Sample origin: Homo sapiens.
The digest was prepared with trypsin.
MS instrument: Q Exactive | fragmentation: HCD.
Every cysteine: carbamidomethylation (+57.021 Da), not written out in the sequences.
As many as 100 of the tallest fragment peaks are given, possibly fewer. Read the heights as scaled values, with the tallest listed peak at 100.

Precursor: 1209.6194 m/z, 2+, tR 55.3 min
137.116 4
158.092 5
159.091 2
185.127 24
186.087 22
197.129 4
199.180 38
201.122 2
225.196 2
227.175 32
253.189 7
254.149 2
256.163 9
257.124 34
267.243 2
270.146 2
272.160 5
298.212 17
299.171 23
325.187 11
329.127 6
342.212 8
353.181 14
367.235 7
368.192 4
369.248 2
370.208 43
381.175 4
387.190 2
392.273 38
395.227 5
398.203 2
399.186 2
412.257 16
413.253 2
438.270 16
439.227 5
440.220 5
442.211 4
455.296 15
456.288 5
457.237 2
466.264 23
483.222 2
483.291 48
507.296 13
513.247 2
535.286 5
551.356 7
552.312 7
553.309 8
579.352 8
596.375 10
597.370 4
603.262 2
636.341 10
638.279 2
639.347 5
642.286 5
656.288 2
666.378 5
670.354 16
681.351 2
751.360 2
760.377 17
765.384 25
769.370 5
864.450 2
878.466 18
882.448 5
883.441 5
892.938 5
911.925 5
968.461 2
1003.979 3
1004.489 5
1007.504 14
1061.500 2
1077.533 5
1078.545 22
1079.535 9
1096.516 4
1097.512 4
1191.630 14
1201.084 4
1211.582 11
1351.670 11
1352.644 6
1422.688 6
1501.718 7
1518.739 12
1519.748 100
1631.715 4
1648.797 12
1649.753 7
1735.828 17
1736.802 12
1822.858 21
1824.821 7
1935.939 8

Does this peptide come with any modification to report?
Yes, list a heavy SILAC label on K20 and a heavy SILAC label on R22.

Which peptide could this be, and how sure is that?
IIANALSSEPACLAEIEEDK[Label:13C(6)15N(2)]AR[Label:13C(6)15N(4)] [very high]

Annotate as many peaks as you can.
185.127 y1 +R[Label:13C(6)15N(4)], 256.163 y2 +A, 392.273 y3 +K[Label:13C(6)15N(2)], 507.296 y4 +D, 636.341 y5 +E, 765.384 y6 +E, 878.466 y7 +I, 1007.504 y8 +E, 1078.545 y9 +A, 1191.630 y10 +L, 1351.670 y11 +C, 1422.688 y12 +A, 1519.748 y13 +P, 760.377 y13++, 1648.797 y14 +E, 1735.828 y15 +S, 1822.858 y16 +S, 911.925 y16++, 1935.939 y17 +L, 227.175 b2 +II, 298.212 b3 +A, 412.257 b4 +N, 483.291 b5 +A, 596.375 b6 +L, 395.227 b4-NH3, 466.264 b5-NH3, 579.352 b6-NH3, 666.378 b7-NH3, 882.448 b9-NH3, 199.180 a2, 455.296 a5, 158.092 internal AN-CO, 186.087 internal AN, 201.122 internal LS, 254.149 internal ALS-H2O, 257.124 internal ANA, 272.160 internal ALS, 299.171 internal IAN, 329.127 internal PAC, 370.208 internal IANA, 442.211 internal PACL, 513.247 internal PACLA, 642.286 internal PACLAE